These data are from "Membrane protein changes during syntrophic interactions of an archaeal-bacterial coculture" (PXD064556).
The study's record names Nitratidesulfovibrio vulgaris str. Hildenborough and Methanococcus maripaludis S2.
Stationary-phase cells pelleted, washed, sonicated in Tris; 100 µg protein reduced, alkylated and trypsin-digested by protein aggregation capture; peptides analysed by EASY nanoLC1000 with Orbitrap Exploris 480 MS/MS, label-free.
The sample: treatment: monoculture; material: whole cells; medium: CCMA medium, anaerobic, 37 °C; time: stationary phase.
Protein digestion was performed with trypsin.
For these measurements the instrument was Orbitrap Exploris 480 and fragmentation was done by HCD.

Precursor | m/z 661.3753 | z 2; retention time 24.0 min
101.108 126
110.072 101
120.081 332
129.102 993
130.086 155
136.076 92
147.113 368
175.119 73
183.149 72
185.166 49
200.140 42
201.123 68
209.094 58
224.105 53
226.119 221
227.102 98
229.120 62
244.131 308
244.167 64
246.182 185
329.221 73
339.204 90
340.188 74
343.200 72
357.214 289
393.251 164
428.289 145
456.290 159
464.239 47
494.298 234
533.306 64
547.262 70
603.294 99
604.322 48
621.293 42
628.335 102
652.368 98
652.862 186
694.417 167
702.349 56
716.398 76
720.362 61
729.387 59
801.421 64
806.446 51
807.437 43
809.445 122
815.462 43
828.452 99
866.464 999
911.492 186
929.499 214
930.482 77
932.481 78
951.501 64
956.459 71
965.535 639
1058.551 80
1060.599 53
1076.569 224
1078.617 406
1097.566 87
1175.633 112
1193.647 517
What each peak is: 101.108 a1; 120.081 imm(F); 129.102 y1-18; 130.086 y1-17; 147.113 y1; 201.123 TV internal; 226.119 b2-18; 227.102 b2-17; 229.120 DI internal; 244.131 b2; 246.182 y2; 329.221 a3; 339.204 b3-18; 340.188 b3-17; 357.214 b3; 393.251 y3; 428.289 a4; 456.290 b4; 494.298 y4; 628.335 b6; 652.368 precursor-18^2; 652.862 precursor-17^2; 694.417 y6; 729.387 b7; 809.445 y7; 828.452 b8; 866.464 y8; 911.492 b9-18; 929.499 b9; 965.535 y9; 1058.551 b10-18; 1060.599 y10-18; 1076.569 b10; 1078.617 y10; 1175.633 b11; 1193.647 y11
Peptide: KDIVGDTVTFVK [99%]
Modified residues: none; Elemental formula: C60H100N14O19; Calculated monoisotopic mass: 1320.7289 Da; Precursor error: +5.4 ppm; Bond coverage: 11 of 11; Protein's organism: Methanococcus maripaludis; Precursor neutral mass: 1320.736 Da